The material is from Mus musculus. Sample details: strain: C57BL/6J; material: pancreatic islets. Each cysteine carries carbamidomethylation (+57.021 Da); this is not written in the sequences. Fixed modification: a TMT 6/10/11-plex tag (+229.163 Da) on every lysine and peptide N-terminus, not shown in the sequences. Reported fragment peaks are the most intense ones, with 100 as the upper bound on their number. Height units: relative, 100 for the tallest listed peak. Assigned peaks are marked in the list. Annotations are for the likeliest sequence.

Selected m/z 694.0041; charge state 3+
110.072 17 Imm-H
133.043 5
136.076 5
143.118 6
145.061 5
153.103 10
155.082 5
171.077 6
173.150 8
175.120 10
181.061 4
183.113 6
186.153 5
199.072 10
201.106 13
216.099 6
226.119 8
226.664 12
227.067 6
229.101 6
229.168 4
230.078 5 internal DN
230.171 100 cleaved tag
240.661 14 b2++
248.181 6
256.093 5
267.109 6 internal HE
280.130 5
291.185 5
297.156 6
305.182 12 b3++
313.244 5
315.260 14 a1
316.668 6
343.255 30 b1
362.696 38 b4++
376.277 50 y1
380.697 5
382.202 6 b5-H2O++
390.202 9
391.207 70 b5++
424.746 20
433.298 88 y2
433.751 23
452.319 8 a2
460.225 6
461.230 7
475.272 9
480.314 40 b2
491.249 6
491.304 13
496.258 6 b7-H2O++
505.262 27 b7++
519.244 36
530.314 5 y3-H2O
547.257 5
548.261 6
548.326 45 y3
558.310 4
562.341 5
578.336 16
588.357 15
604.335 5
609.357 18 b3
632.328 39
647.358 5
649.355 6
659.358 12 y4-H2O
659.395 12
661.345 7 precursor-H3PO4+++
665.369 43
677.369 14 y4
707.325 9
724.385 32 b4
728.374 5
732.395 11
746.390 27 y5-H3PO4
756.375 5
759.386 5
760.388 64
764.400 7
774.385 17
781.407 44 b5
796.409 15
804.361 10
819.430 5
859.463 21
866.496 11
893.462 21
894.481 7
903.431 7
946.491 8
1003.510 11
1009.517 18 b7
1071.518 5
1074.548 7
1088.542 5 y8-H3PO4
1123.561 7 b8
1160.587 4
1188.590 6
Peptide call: LHEDGIDNLS[Phospho]EDGK
Probability correct: 99%
PTMs: phosphorylation on S10
Chemical formula: C79[13C]8H141N20[15N]2O34P
Mass error: -1.1 ppm
Matched intensity: 51%
Bond coverage: 11 of 13
Taxon: Mus musculus
Residues the ladder does not order: I6-D7, L9-S10